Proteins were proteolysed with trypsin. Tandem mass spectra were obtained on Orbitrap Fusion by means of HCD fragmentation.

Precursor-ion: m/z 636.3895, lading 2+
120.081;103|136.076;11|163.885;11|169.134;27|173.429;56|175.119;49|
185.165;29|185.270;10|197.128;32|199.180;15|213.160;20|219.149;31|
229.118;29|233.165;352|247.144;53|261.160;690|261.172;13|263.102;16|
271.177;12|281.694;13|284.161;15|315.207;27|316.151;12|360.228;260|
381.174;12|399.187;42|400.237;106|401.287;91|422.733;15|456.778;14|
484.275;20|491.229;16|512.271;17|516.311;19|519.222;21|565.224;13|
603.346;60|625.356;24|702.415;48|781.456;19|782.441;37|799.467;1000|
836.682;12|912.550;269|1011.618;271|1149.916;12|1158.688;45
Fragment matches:
120.081,immonium F
169.134,internal PV-28
175.119,y1
185.165,internal VL-28
197.128,internal PV
213.160,internal VL
219.149,internal FV-28
229.118,internal DI
233.165,a2
247.144,internal FV
261.160,b2
271.177,y2-17
284.161,internal PVS
316.151,internal SDI
360.228,b3
399.187,internal PVSD
400.237,y7(2+)
401.287,y3
456.778,y8(2+)
512.271,internal PVSDI
516.311,y4
603.346,y5
625.356,internal PVSDII
702.415,y6
781.456,y7-18
782.441,y7-17
799.467,y7
912.550,y8
1011.618,y9
1158.688,y10
Top candidate: IFVLPVSDIIR
Estimated confidence: near certain
Modified residues: none
Formula: C61H102N14O15
Theoretical neutral mass: 1270.7649 Da
Mass error: -0.4 ppm
Share of listed intensity explained: 93%
Bonds covered: 9 of 10
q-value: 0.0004
Residues whose order the peaks leave open: none